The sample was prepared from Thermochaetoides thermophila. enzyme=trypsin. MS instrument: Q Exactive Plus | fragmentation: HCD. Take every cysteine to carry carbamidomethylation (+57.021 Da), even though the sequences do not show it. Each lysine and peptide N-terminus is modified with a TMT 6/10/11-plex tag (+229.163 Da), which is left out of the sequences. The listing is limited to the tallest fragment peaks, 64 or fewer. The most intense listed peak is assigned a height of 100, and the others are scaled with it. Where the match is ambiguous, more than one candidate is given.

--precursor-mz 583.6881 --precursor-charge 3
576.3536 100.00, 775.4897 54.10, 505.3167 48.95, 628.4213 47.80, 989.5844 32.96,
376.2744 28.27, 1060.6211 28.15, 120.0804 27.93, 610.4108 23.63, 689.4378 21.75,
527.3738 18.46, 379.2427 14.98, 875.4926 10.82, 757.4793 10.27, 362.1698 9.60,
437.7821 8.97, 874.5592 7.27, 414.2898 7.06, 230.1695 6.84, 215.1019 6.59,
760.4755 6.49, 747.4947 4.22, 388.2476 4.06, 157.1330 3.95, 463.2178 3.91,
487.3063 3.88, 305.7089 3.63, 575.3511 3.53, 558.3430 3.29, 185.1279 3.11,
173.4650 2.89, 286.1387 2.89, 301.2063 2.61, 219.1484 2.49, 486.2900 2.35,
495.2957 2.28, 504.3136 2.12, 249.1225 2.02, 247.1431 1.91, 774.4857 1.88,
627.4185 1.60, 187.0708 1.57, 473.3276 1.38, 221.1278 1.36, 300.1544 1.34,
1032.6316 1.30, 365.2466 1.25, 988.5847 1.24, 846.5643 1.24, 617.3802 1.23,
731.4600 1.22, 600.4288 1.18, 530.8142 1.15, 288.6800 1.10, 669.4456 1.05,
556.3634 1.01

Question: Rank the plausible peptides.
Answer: {"ALLTFVDAIAEK": 0.99}

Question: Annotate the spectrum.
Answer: 576.3536 (y3), 775.4897 (b5), 505.3167 (y2), 628.4213 (b4), 989.5844 (b7), 376.2744 (y1), 1060.6211 (b8), 120.0804 (Imm-F), 610.4108 (b4-H2O), 689.4378 (y4), 527.3738 (b3), 875.4926 (y6), 757.4793 (b5-H2O), 362.1698 (int. FVD), 874.5592 (b6), 414.2898 (b2), 230.1695 (whole tag), 215.1019 (int. VD), 760.4755 (y5), 747.4947 (a5), 157.1330 (int. AI-CO), 463.2178 (int. TFVD), 487.3063 (y2-H2O), 558.3430 (y3-H2O), 185.1279 (int. AI), 286.1387 (int. VDA), 301.2063 (b1), 219.1484 (int. FV-CO), 249.1225 (int. TF), 247.1431 (int. FV), 187.0708 (int. DA), 221.1278 (int. TF-CO), 300.1544 (int. DAI), 1032.6316 (a8), 846.5643 (a6), 600.4288 (a4), 288.6800 (y3++)

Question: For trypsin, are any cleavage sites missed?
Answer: There are none.

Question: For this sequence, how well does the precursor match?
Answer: theoretical_mz=583.6903; error=-3.7 ppm.

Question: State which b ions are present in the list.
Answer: b1, b2, b3, b4, b5, b6, b7 and b8.

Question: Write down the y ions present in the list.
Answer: y1, y2, y3, y4, y5 and y6.